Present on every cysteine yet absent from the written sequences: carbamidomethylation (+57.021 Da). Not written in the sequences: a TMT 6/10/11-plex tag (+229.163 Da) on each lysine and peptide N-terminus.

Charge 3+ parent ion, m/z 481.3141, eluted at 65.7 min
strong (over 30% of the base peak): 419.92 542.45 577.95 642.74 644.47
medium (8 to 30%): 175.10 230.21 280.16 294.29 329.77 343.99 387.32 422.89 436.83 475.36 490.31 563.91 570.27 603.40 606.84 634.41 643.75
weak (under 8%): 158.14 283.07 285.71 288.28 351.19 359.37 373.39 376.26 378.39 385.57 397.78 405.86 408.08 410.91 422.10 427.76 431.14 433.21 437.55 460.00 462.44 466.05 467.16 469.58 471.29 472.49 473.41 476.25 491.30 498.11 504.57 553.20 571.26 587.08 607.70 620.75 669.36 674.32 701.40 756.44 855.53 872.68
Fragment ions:
| m/z | ion |
|---|---|
| 175.10 | y1+ |
| 285.71 | y5++ |
| 288.28 | y2+ |
| 294.29 | b1++ |
| 343.99 | b2++ |
| 359.37 | y3+ |
| 387.32 | b3++ |
| 436.83 | b4++ |
| 475.36 | parent-H2O+++ |
| 542.45 | b6++ |
| 570.27 | y5+ |
| 571.26 | y5+ isotope |
| 577.95 | b7++ |
| 634.41 | b8++ |
| 855.53 | y8+ |
| 872.68 | b4+ |
Interpretation: KVSVPNAIR (99%)
PTMs: only the fixed ones
Chemical formula: C59[13C]8H118N16[15N]2O16
Monoisotopic mass: 1440.9182 Da
Precursor mass error: +1.6 ppm
Share of listed intensity explained: 44%
Backbone bonds with an ion: 7 of 8
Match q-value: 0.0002
Protein match: Alpha-soluble NSF attachment protein (PAPYR_4886, A0ABQ8UKZ0)
Position in protein: 82-90
Organism: Paratrimastix pyriformis
Observed mass: 1440.920 Da
Residues whose order the peaks leave open: P5-N6

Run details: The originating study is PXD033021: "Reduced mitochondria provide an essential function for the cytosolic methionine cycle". Sample organism: Paratrimastix pyriformis. The peptides result from digestion with trypsin. Recorded with CID fragmentation (instrument: Orbitrap Fusion). Expect fragment mass errors of up to 0.5 m/z.